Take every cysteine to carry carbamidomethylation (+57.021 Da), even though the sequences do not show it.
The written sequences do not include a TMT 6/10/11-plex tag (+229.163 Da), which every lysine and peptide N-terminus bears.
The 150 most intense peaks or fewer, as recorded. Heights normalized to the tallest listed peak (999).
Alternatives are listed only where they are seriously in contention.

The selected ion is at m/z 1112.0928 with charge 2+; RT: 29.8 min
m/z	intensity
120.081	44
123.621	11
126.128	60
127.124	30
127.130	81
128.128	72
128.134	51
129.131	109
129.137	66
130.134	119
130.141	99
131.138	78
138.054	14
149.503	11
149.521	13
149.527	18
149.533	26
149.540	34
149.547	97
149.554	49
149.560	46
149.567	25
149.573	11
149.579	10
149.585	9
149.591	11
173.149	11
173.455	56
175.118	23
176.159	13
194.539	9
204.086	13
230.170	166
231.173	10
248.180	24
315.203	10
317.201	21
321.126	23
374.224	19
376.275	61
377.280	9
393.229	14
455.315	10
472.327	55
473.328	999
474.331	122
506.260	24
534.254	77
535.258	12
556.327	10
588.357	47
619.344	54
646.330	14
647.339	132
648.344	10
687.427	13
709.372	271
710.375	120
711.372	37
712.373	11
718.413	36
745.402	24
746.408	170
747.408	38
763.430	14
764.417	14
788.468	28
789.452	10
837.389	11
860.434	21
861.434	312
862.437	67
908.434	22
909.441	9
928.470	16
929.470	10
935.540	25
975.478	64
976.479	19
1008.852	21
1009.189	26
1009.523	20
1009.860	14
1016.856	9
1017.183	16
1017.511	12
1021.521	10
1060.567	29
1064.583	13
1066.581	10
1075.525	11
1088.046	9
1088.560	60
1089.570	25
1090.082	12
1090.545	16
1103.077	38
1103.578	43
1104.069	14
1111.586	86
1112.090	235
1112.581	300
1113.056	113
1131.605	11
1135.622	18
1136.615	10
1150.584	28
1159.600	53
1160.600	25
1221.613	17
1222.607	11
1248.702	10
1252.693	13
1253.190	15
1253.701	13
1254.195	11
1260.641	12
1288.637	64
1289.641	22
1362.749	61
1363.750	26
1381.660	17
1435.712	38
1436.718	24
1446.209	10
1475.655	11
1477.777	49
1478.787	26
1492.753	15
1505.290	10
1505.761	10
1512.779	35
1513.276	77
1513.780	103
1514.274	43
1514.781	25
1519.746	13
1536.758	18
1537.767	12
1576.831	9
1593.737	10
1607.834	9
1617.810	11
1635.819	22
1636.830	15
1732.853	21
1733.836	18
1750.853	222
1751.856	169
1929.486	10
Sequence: SGCIVN[+0.9840]NLAEFTVDPK - 99%
Mods: deamidation on N6
Elemental formula: C92[13C]8H161N21[15N]2O31S
Calculated monoisotopic mass: 2222.1659 Da
Error: +2.3 ppm
Bonds covered: 15 of 15
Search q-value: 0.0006
Protein: Filamin-B (FLNB, O75369)
Location: 658-673
Species: Homo sapiens
Precursor neutral mass: 2222.171 Da
Stretches of unproven order: none
Peak assignments: 376.275 is y1, 473.328 is y2, 588.357 is y3, 687.427 is y4, 788.468 is y5, 935.540 is y6, 1064.583 is y7, 1135.622 is y8, 1248.702 is y9, 1362.749 is y10, 1477.777 is y11, 1576.831 is y12, 317.201 is b1, 374.224 is b2, 534.254 is b3, 647.339 is b4, 746.408 is b5, 861.434 is b6, 975.478 is b7, 1088.560 is b8, 1159.600 is b9, 1288.637 is b10, 1435.712 is b11, 1536.758 is b12, 1635.819 is b13, 1750.853 is b14, 455.315 is y2-H2O, 1617.810 is b13-H2O, 1732.853 is b14-H2O, 506.260 is a3, 619.344 is a4, 718.413 is a5, 1060.567 is a8, 1131.605 is a9, 1260.641 is a10, 1607.834 is a13, 1103.077 is p-H2O++, 1112.090 is p++, 120.081 is F immonium, 230.170 is tag ion, 126.128 is reporter, 127.124 is reporter, 127.130 is reporter, 128.128 is reporter, 128.134 is reporter, 129.131 is reporter, 129.137 is reporter, 130.134 is reporter, 130.141 is reporter, 131.138 is reporter, 231.173 is tag ion isotope, 377.280 is y1 isotope, 474.331 is y2 isotope, 535.258 is b3 isotope, 648.344 is b4 isotope, 747.408 is b5 isotope, 862.437 is b6 isotope, 976.479 is b7 isotope, 1089.570 is b8 isotope, 1103.578 is p-H2O++ isotope, 1160.600 is b9 isotope, 1289.641 is b10 isotope, 1363.750 is y10 isotope, 1436.718 is b11 isotope, 1478.787 is y11 isotope, 1537.767 is b12 isotope, 1636.830 is b13 isotope, 1751.856 is b14 isotope

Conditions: The analysed material came from Homo sapiens. Sample details: material: sperm from semen; clinical group: normal. For digestion, trypsin was used. The measurements used Orbitrap Fusion as the mass spectrometer and HCD for fragmentation.